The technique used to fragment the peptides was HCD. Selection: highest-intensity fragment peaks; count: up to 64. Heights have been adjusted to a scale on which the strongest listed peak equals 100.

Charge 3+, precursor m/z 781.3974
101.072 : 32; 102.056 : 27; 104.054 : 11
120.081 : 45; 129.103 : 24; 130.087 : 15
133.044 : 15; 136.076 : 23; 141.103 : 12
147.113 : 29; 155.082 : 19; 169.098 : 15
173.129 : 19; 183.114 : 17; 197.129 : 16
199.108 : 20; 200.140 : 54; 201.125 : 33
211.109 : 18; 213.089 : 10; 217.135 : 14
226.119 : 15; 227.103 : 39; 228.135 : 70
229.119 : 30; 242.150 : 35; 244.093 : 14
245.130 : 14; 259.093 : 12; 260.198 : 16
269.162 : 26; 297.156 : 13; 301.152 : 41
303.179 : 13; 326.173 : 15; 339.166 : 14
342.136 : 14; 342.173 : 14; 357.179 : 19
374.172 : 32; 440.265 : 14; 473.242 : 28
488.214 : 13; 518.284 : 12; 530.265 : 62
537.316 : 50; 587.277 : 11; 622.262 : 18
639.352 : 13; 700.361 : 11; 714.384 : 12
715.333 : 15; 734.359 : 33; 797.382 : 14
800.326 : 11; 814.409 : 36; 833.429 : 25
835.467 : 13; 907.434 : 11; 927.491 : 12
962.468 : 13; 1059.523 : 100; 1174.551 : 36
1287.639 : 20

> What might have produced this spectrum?
NLNPFEVLQIDPEVTDEEIK (almost certain, 99%)

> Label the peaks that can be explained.
147.11: y1, 260.20: y2, 518.28: y4, 734.36: y6, 833.43: y7, 962.47: y8, 1059.52: y9, 530.27: y9(2+), 1174.55: y10, 1287.64: y11, 228.14: b2, 814.41: b7, 927.49: b8, 129.10: y1-H2O, 130.09: y1-NH3, 211.11: b2-NH3, 797.38: b7-NH3, 200.14: a2, 173.13: int(VT-CO), 183.11: int(VT-H2O), 199.11: int(PE-CO), 201.13: int(VT), 213.09: int(DP), 217.14: int(PF-CO), 227.10: int(PE), 229.12: int(EV), 242.15: int(LQ), 245.13: int(PF), 259.09: int(EE), 326.17: int(IDP), 357.18: int(QID), 374.17: int(PFE), 473.24: int(PFEV), 488.21: int(NPFE), 714.38: int(PFEVLQ), 101.07: imm. Q, 102.06: imm. E, 120.08: imm. F

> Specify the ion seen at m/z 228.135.
The ion b2 accounts for m/z 228.135: the first 2 residues (NL), charge 1+.

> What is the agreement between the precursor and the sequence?
Taking 781.3969 as the calculated m/z, the error equals +0.6 ppm.